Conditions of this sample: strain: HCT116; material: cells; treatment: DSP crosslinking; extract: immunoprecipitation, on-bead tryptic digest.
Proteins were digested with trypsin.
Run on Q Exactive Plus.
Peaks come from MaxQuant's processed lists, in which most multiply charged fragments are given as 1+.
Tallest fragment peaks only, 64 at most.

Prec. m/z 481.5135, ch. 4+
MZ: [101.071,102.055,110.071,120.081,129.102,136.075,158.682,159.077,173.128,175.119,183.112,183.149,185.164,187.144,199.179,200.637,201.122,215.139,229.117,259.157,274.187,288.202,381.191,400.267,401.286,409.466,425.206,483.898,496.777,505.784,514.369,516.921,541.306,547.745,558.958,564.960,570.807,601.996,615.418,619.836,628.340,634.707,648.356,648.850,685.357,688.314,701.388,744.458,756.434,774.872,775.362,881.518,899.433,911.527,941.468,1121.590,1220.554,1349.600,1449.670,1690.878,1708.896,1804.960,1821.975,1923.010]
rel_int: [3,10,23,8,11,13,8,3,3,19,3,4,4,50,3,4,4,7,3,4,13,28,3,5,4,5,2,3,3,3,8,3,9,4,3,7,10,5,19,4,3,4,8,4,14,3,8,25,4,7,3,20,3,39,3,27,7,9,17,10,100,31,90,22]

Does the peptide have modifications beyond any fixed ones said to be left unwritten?
Nope.

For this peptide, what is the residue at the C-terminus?
The residue is arginine (R).

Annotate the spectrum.
m/z 175.12: y1
m/z 288.20: y2
m/z 401.29: y3
m/z 514.37: y4
m/z 615.42: y5
m/z 744.46: y6
m/z 881.52: y7
m/z 505.78: y8++
m/z 619.84: y10++
m/z 1708.90: y14
m/z 1821.98: y15
m/z 215.14: b2
m/z 628.34: b5
m/z 685.36: b6
m/z 496.78: y8-H2O++
m/z 1121.59: y9-H2O
m/z 1690.88: y14-H2O
m/z 1804.96: y15-NH3
m/z 187.14: a2
m/z 201.12: int(VE-CO)
m/z 229.12: int(VE)
m/z 101.07: imm. Q
m/z 102.06: imm. E
m/z 110.07: imm. H

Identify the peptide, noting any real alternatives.
TLREQGVEEHETLLLR [0.99]

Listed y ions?
y1, y2, y3, y4, y5, y6, y7, y8, y10, y14 and y15.

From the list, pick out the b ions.
b2, b5 and b6.

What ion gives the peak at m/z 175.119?
You are looking at y1 at m/z 175.119, which corresponds to the last residue (R), charge 1+.

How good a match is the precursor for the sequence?
The calculated m/z comes out at 481.5128, for an error of +1.4 ppm.